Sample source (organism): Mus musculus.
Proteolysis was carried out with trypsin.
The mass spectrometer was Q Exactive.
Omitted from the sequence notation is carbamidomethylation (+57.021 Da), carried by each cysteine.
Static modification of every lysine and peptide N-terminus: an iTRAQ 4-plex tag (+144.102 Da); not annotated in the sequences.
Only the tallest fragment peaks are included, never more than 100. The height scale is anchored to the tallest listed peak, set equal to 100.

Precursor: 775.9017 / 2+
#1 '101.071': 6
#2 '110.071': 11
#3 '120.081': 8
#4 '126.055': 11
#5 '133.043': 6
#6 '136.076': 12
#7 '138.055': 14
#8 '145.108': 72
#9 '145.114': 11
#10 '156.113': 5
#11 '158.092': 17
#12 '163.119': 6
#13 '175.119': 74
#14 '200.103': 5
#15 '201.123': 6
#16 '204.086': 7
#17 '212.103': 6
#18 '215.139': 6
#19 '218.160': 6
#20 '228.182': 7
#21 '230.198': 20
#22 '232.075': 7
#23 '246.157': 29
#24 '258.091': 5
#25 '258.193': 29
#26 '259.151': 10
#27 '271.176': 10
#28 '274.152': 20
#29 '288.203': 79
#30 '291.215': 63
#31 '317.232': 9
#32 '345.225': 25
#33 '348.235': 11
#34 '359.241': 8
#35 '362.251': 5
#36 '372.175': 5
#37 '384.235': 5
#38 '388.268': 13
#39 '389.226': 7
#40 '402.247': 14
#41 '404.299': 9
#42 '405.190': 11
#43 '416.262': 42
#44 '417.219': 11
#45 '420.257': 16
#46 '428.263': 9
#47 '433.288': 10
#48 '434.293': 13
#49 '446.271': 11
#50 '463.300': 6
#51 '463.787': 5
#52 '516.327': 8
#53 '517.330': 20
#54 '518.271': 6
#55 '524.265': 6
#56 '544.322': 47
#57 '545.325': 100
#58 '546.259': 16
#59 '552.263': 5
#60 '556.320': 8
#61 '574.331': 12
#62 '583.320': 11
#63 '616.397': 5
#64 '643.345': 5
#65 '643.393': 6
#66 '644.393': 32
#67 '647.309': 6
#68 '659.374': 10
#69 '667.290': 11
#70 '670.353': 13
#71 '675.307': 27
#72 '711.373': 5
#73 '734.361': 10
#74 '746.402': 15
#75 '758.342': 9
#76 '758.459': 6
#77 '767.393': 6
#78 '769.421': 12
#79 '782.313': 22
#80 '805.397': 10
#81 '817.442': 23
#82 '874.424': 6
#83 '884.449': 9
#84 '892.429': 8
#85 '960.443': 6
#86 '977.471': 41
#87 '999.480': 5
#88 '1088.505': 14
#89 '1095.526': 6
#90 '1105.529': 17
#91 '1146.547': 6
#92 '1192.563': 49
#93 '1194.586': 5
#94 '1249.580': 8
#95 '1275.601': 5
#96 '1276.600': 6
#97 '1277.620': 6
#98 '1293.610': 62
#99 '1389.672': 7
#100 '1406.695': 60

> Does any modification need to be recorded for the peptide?
None.

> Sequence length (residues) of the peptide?
The peptide has 12 residues.

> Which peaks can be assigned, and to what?
175.119: y1, 288.203: y2, 659.374: y5, 746.402: y6, 817.442: y7, 977.471: y8, 1105.529: y9, 1192.563: y10, 1293.610: y11, 647.309: y11++, 258.193: b1, 359.241: b2, 446.271: b3, 574.331: b4, 734.361: b5, 805.397: b6, 892.429: b7, 158.092: y1-NH3, 271.176: y2-NH3, 960.443: y8-NH3, 1088.505: y9-NH3, 1275.601: y11-H2O, 428.263: b3-H2O, 556.320: b4-H2O, 874.424: b7-H2O, 230.198: a1, 767.393: parent-NH3++, 372.175: internal LEE, 101.071: imm. Q, 133.043: imm. C(cam), 145.108: intact tag, 1276.600: y11-H2O isotope

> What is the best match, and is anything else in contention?
LTSQCASLEELR (99%)

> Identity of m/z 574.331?
Assignment for m/z 574.331: b4, i.e. the first 4 residues (LTSQ), charge 1+.

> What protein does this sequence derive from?
Protein adenylyltransferase SelO, mitochondrial (Selenoo, Q9DBC0), residues 481 to 492.

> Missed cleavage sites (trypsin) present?
Count: 0.

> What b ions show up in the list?
b1, b2, b3, b4, b5, b6 and b7.